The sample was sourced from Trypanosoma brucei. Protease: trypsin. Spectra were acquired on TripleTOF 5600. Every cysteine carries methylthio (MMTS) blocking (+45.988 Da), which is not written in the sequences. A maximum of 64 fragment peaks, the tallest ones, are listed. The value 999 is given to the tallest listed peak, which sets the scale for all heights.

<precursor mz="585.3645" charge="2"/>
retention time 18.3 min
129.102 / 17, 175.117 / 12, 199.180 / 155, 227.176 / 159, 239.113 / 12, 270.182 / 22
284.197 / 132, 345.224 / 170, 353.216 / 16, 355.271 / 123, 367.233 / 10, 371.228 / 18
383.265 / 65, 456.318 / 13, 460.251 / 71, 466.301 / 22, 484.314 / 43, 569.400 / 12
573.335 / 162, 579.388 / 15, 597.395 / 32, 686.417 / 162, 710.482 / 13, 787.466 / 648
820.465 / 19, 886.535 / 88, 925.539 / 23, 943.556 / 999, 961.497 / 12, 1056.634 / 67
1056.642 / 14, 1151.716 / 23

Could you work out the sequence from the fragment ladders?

With m/z 585.3645 and charge 2+, the precursor has a neutral mass of 1168.714 Da.

y series, reading in from the C-terminus, initial value water plus a proton (19.018):
y1 175.117: +156.099 = R
y3 345.224: +170.107 = a gap, perhaps A + V, or G + L/I
y4 460.251: +115.027 = D
y5 573.335: +113.084 = L/I
y6 686.417: +113.082 = L/I
y7 787.466: +101.049 = T
y8 886.535: +99.069 = V
y9 943.556: +57.021 = G
y10 1056.642: +113.086 = L/I
Final y -> MH+: 113.08 = L/I

In the b series, reading runs from the N-terminus and begins at a proton (1.007):
b2 227.176: +226.169 = maybe L/I + L/I
b3 284.197: +57.021 = G
b4 383.265: +99.068 = V
b5 484.314: +101.049 = T
b6 597.395: +113.081 = L/I
b7 710.482: +113.087 = L/I

That gives LLGVTLLD[gap 170.107]R; these steps do not settle the rest. Leu and Ile weigh the same, so both are written L.

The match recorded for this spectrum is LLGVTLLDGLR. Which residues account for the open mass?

- GL: calculated 170.106, observed 170.107
Whole peptide: calculated 1168.718 Da, measured 1168.714.

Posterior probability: 0.99
Peak annotations:
y_1	175.117
y_3	345.224
y_4	460.251
y_5	573.335
y_6	686.417
y_7	787.466
y_8	886.535
y_9	943.556
y_10	1056.642
b_2	227.176
b_3	284.197
b_4	383.265
b_5	484.314
b_6	597.395
b_7	710.482
y_9-H2O	925.539
b_5-H2O	466.301
b_6-H2O	579.388
a_2	199.180
a_4	355.271
a_5	456.318
a_6	569.400
internal LGV	270.182
internal LGVT	371.228